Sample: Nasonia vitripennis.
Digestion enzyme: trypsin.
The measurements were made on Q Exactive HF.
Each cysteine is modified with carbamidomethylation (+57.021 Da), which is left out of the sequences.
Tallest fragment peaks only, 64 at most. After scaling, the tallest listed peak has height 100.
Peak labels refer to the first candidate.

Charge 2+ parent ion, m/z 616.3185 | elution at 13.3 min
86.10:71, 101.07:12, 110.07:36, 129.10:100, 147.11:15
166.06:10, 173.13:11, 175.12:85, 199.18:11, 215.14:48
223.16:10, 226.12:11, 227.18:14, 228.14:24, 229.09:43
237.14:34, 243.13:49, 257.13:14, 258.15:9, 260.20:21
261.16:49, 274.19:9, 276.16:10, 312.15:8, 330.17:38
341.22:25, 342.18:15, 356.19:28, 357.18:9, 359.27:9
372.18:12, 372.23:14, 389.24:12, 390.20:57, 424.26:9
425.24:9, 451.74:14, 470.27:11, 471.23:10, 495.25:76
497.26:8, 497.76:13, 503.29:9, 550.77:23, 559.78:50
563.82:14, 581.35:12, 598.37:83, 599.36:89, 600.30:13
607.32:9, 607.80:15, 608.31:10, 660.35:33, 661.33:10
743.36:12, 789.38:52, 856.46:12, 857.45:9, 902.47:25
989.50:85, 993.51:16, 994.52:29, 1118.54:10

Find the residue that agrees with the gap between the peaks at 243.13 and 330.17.
A gap of 87.04 fits serine (S), residue mass 87.03.

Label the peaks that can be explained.
86.10 imm(L/I), 175.12 y1, 215.14 a2, 243.13 b2, 312.15 b3-H2O, 330.17 b3, 357.18 int IEN, 425.24 b4-H2O, 451.74 y7++, 495.25 y8++, 550.77 y9-H2O++, 559.78 y9++, 607.32 p-H2O++, 607.80 p-NH3++, 660.35 y5, 789.38 y6, 902.47 y7, 989.50 y8, 1118.54 y9

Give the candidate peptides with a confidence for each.
IESIENKNER [0.99]

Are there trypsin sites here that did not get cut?
Missed sites: 1, after K7.